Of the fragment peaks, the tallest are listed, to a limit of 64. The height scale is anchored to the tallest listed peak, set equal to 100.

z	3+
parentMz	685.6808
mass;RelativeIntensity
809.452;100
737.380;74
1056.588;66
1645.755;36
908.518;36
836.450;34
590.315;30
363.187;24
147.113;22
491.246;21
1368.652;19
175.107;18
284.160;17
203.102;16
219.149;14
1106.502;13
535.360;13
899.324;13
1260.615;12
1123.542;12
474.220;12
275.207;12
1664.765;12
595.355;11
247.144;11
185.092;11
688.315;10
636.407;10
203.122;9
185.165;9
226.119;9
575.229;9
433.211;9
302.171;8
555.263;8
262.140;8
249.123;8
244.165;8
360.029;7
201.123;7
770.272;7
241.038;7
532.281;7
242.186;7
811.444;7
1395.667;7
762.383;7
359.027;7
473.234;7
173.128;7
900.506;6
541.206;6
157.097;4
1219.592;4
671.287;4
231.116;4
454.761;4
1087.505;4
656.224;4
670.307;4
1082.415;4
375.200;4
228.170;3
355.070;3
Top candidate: TTVMVKN[Deamidated]EDSLVFVQTDK
Confidence: 0.95
Calculated monoisotopic mass: 2054.0242 Da
Explained intensity: 39%
Species: Homo sapiens
Neutral mass: 2054.021 Da
Order taken from the database: N7-S10
Ions assigned: 147.113 y1 | 262.140 y2 | 363.187 y3 | 491.246 y4 | 590.315 y5 | 737.380 y6 | 836.450 y7 | 1395.667 y12 | 762.383 y13^2 | 203.102 b2 | 302.171 b3 | 433.211 b4 | 532.281 b5 | 1106.502 b10 | 1219.592 b11 | 473.234 y4-18 | 474.220 y4-17 | 185.092 b2-18 | 284.160 b3-18 | 175.107 a2 | 375.200 internal-FVQ

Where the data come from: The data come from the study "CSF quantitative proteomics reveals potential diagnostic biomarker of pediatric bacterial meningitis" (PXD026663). Origin (species): Homo sapiens. Sample conditions: material: cerebrospinal fluid. Digested with trypsin. Source instrument: Q Exactive. Multiply charged fragments may be listed at their singly charged m/z, since the data were charge-deconvoluted.